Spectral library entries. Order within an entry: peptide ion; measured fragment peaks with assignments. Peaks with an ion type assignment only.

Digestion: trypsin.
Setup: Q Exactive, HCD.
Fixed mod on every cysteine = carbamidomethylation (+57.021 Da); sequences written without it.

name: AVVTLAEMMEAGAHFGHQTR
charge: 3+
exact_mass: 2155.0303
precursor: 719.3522
ions:
- [157.134, 21, "int LA-28"]
- [171.113, 65, "b2"]
- [173.129, 19, "int VT-28"]
- [175.119, 38, "y1"]
- [183.113, 14, "int VT-18"]
- [185.128, 22, "int LA"]
- [187.144, 24, "int TL-28"]
- [197.128, 16, "int TL-18"]
- [201.123, 31, "int VT"]
- [215.139, 21, "int TL"]
- [270.182, 18, "b3"]
- [353.218, 22, "b4-18"]
- [371.231, 15, "b4"]
- [598.306, 18, "y5"]
- [605.789, 12, "y11^2"]
- [671.306, 20, "y12^2"]
- [736.829, 36, "y13^2"]
- [745.376, 28, "y6"]
- [801.347, 45, "y14^2"]
- [836.870, 100, "y15^2"]
- [882.433, 26, "y7"]
- [893.410, 47, "y16^2"]
- [943.936, 65, "y17^2"]
- [953.478, 15, "y8"]
- [993.470, 39, "y18^2"]
- [1010.491, 29, "y9"]
- [1081.526, 26, "y10"]
- [1210.569, 14, "y11"]
Match confidence: 99%

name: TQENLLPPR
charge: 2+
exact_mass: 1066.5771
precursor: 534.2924
ions:
- [74.061, 22, "a1"]
- [84.045, 16, "immonium E-18"]
- [86.097, 100, "immonium L/I"]
- [101.071, 22, "immonium Q"]
- [102.055, 18, "immonium E"]
- [175.119, 25, "y1"]
- [230.114, 13, "b2"]
- [272.172, 9, "y2"]
- [369.222, 20, "y3"]
- [525.785, 13, "prec-17^2"]
- [838.481, 11, "y7"]
Match confidence: 90%

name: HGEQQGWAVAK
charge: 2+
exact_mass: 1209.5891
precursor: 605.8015
ions:
- [84.045, 11, "immonium E-18"]
- [84.081, 40, "immonium K-17"]
- [101.071, 19, "immonium Q"]
- [102.055, 9, "immonium E"]
- [110.072, 100, "immonium H"]
- [129.102, 74, "y1-18"]
- [130.086, 25, "y1-17"]
- [147.113, 46, "y1"]
- [159.092, 12, "immonium W"]
- [195.088, 27, "b2"]
- [200.139, 9, "y2-18"]
- [218.149, 49, "y2"]
- [317.217, 14, "y3"]
- [412.177, 11, "b7^2"]
- [447.695, 13, "b8^2"]
- [596.798, 25, "prec-18^2"]
- [631.356, 9, "y6"]
- [823.344, 17, "b7"]
- [894.383, 39, "b8"]
- [993.453, 22, "b9"]
- [1016.517, 9, "y9"]
- [1064.480, 10, "b10"]
- [1073.536, 29, "y10"]
Match confidence: 99%

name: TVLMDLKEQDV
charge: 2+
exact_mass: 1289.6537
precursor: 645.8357
ions:
- [101.071, 20, "immonium Q"]
- [102.055, 10, "immonium E"]
- [173.128, 100, "a2"]
- [201.123, 83, "b2"]
- [314.209, 17, "b3"]
- [360.158, 12, "int LMD"]
- [587.286, 9, "b10^2"]
- [618.307, 19, "y5"]
- [731.388, 23, "y6"]
- [846.416, 22, "y7"]
- [977.458, 22, "y8"]
- [1090.542, 25, "y9"]
Match confidence: 99%

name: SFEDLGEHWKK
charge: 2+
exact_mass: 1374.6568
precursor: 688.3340
ions:
- [102.055, 10, "immonium E"]
- [110.072, 10, "immonium H"]
- [120.081, 22, "immonium F"]
- [129.102, 41, "y1-18"]
- [130.086, 12, "y1-17"]
- [147.113, 35, "y1"]
- [207.113, 100, "a2"]
- [235.108, 58, "b2"]
- [275.209, 10, "y2"]
- [364.151, 12, "b3"]
- [461.285, 12, "y3"]
- [479.175, 18, "b4"]
- [562.281, 10, "y9-18^2"]
- [571.277, 16, "y9^2"]
- [598.350, 13, "y4"]
- [644.818, 16, "y10^2"]
- [679.334, 19, "prec-18^2"]
- [784.411, 34, "y6"]
- [897.499, 14, "y7"]
- [1012.520, 26, "y8"]
- [1141.564, 24, "y9"]
Match confidence: 99%

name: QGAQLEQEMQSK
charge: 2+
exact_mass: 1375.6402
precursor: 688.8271
ions:
- [101.071, 30, "a1"]
- [102.055, 12, "immonium E"]
- [129.102, 48, "y1-18"]
- [130.087, 12, "y1-17"]
- [147.113, 32, "y1"]
- [158.092, 9, "a2"]
- [172.108, 11, "int AQ-28"]
- [186.087, 16, "b2"]
- [200.102, 25, "int AQ"]
- [234.145, 30, "y2"]
- [240.098, 20, "b3-17"]
- [257.124, 41, "b3"]
- [344.195, 11, "y3-18"]
- [368.156, 43, "b4-17"]
- [481.240, 13, "b5-17"]
- [493.244, 18, "y4"]
- [610.283, 9, "b6-17"]
- [622.284, 15, "y5"]
- [679.821, 100, "prec-18^2"]
- [750.345, 24, "y6"]
- [879.386, 42, "y7"]
- [992.474, 34, "y8"]
Match confidence: 99%